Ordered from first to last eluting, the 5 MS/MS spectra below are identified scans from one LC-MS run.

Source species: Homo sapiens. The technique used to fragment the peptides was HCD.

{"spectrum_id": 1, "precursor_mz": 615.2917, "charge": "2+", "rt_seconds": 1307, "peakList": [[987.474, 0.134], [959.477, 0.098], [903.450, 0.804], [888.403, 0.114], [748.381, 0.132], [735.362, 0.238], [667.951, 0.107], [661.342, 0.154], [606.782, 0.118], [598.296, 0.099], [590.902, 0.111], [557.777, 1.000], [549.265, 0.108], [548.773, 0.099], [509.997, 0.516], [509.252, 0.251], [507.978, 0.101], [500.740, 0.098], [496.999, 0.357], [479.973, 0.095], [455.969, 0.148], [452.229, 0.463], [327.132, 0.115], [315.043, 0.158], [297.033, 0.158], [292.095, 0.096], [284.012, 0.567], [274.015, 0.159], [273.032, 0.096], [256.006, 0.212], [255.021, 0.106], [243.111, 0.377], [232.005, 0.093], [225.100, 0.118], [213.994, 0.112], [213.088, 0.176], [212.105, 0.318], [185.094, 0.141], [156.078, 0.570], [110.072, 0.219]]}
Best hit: DPNPAHQQVSH
Certainty: confident
Modifications: none; Calculated mass: 1228.5585 Da
Ions assigned:
110.072 immonium H
156.078 y1
185.094 a2
212.105 int(PN)
213.088 b2
225.100 y2-H2O
243.111 y2
327.132 b3
452.229 y8²⁺
500.740 y9-NH3²⁺
509.252 y9²⁺
548.773 y10-H2O²⁺
549.265 y10-NH3²⁺
557.777 y10²⁺
598.296 y5
606.782 parent-NH3²⁺
661.342 int(PAHQQV)
735.362 y6
888.403 b8
903.450 y8
959.477 a9
987.474 b9

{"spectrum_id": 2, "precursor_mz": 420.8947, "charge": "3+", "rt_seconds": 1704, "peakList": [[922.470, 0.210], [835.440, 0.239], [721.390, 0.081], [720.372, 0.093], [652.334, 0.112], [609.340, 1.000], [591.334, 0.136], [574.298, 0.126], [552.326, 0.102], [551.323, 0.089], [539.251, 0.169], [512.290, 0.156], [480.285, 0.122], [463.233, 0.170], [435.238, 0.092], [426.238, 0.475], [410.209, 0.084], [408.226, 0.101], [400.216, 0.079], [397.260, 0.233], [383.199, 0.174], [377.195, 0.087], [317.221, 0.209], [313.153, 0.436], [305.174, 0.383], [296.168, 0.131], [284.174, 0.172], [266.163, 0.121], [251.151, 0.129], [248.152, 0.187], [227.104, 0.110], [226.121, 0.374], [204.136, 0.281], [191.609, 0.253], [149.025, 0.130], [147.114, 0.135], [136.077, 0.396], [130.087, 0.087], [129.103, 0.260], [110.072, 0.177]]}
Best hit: IPQSPEPDLHK
Certainty: confident
Modifications: none; Calculated mass: 1259.6510 Da
Ions assigned:
110.072 immonium H
129.103 y1-H2O
130.087 y1-NH3
147.114 y1
226.121 int(PQ)
227.104 int(PE)
251.151 int(LH)
266.163 y2-H2O
284.174 y2
296.168 y5-H2O²⁺
305.174 y5²⁺
313.153 int(PQS)
383.199 y10³⁺
397.260 y3
408.226 b4-H2O
410.209 int(PQSP)
426.238 b4
463.233 int(PDLH)
512.290 y4
539.251 int(PQSPE)
574.298 y10²⁺
591.334 y5-H2O
609.340 y5
652.334 b6
720.372 y6-H2O
835.440 y7
922.470 y8

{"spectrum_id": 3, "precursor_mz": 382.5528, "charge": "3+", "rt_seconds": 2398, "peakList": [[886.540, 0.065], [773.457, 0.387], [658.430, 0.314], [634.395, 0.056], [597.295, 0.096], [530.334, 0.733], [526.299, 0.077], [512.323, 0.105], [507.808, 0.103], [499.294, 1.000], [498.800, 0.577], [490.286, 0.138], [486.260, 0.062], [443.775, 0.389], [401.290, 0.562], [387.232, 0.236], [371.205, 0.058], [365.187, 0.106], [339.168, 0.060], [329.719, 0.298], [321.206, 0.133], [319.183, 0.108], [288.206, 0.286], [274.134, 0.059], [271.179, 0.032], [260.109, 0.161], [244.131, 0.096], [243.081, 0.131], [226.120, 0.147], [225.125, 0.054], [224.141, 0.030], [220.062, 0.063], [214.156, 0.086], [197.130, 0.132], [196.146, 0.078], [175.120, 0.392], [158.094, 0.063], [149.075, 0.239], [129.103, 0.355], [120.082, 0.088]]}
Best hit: MQLDKELLR
Certainty: confident
Modifications: none; Calculated mass: 1144.6274 Da
Ions assigned:
158.094 y1-NH3
175.120 y1
243.081 b2-NH3
244.131 int(DK)
260.109 b2
271.179 y2-NH3
288.206 y2
321.206 y5-NH3²⁺
329.719 y5²⁺
387.232 y6²⁺
401.290 y3
443.775 y7²⁺
486.260 int(LDKE)
498.800 y8-H2O²⁺
499.294 y8-NH3²⁺
507.808 y8²⁺
512.323 y4-H2O
530.334 y4
658.430 y5
773.457 y6
886.540 y7

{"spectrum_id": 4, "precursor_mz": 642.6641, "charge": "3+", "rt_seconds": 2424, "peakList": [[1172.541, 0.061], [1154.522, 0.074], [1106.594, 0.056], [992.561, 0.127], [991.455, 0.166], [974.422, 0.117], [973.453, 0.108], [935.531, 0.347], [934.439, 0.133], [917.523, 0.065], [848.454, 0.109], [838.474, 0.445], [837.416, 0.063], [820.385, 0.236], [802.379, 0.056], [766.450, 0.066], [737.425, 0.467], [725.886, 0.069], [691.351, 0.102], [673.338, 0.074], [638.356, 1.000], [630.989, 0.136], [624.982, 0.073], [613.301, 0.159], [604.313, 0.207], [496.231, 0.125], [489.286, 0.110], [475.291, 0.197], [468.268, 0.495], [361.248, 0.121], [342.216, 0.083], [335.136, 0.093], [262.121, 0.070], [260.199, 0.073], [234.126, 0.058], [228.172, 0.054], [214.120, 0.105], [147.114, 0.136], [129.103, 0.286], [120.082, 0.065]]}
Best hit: KVNFDSENGPTVYNTLK
Certainty: confident
Modifications: none; Calculated mass: 1924.9531 Da
Ions assigned:
120.082 immonium F
129.103 y1-H2O
147.114 y1
214.120 int(VN)
228.172 b2
234.126 int(NF-CO)
260.199 y2
262.121 int(NF)
342.216 b3
361.248 y3
468.268 y8²⁺
475.291 y4
489.286 b4
496.231 b9²⁺
604.313 b5
638.356 y5
673.338 b6-H2O
691.351 b6
737.425 y6
802.379 b7-H2O
820.385 b7
838.474 y7
917.523 y8-H2O
934.439 b8
935.531 y8
973.453 b9-H2O
974.422 b9-NH3
991.455 b9
1106.594 y10
1172.541 b11-NH3

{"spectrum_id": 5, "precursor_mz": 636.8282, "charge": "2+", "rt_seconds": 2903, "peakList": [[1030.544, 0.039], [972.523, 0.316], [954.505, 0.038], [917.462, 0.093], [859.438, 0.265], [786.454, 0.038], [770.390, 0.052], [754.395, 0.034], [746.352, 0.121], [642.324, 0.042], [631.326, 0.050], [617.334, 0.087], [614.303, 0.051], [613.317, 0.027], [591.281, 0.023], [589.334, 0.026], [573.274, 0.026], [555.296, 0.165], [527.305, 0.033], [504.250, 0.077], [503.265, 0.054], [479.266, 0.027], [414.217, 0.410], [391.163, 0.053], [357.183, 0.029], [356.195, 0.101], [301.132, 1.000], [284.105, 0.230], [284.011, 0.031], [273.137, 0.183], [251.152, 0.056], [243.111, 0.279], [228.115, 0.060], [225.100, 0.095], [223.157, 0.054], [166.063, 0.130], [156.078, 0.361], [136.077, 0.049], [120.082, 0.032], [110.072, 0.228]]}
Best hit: YHIIDQFLSH
Certainty: confident
Modifications: none; Calculated mass: 1271.6299 Da
Ions assigned:
110.072 immonium H
120.082 immonium F
136.077 immonium Y
156.078 y1
223.157 int(HI-CO)
225.100 y2-H2O
243.111 y2
251.152 int(HI)
273.137 a2
301.132 b2
356.195 y3
391.163 int(DQF)
414.217 b3
479.266 int(HIID)
503.265 y4
504.250 int(IDQF)
527.305 b4
555.296 y9²⁺
613.317 y5-H2O
614.303 y5-NH3
631.326 y5
642.324 b5
746.352 y6
770.390 b6
859.438 y7
917.462 b7
954.505 y8-H2O
972.523 y8
1030.544 b8